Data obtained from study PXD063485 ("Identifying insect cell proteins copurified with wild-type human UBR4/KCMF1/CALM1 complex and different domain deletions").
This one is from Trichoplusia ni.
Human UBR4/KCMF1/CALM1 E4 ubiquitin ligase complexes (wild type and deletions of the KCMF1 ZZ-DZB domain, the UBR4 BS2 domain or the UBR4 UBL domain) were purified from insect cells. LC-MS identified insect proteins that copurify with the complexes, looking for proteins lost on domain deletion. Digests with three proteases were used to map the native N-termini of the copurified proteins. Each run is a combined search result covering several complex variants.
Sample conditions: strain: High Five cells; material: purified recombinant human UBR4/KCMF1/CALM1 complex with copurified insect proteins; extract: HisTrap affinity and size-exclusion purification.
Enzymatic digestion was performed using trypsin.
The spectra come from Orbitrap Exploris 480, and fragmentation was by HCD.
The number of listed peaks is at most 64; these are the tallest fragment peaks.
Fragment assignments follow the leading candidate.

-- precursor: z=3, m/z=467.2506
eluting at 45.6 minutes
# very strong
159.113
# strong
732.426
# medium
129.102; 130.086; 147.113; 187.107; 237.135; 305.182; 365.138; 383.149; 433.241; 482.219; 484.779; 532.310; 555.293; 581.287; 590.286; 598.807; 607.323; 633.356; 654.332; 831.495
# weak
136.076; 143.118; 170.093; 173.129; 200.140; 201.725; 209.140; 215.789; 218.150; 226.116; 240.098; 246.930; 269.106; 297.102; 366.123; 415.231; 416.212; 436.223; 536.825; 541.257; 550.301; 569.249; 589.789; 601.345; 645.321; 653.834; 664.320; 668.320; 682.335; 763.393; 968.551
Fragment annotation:
| m/z | ion |
|---|---|
| 159.113 | a2 |
| 732.426 | y7 |
| 484.779 | y9^2 |
| 831.495 | y8 |
| 383.149 | internal-NMH |
| 187.107 | b2 |
| 633.356 | y6 |
| 305.182 | y3 |
| 147.113 | y1 |
| 129.102 | y1-18 |
| 482.219 | internal-VNMH |
| 237.135 | internal-HV |
| 130.086 | y1-17 |
| 607.323 | y11^2 |
| 532.310 | y5 |
| 598.807 | y11-17^2 |
| 433.241 | y4 |
| 569.249 | b5 |
| 668.320 | b6 |
| 550.301 | y10^2 |
| 209.140 | internal-HV-28 |
| 968.551 | y9 |
| 218.150 | y2 |
| 269.106 | internal-MH |
| 541.257 | a5 |
| 415.231 | y4-18 |
| 200.140 | y2-18 |
| 416.212 | y4-17 |
Peptide call: SVNMHVVTVQSAK - firm
Mods: none | Precursor mass error: +0.7 ppm | Explained intensity: 76% | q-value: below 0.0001 | Observed mass: 1398.730 Da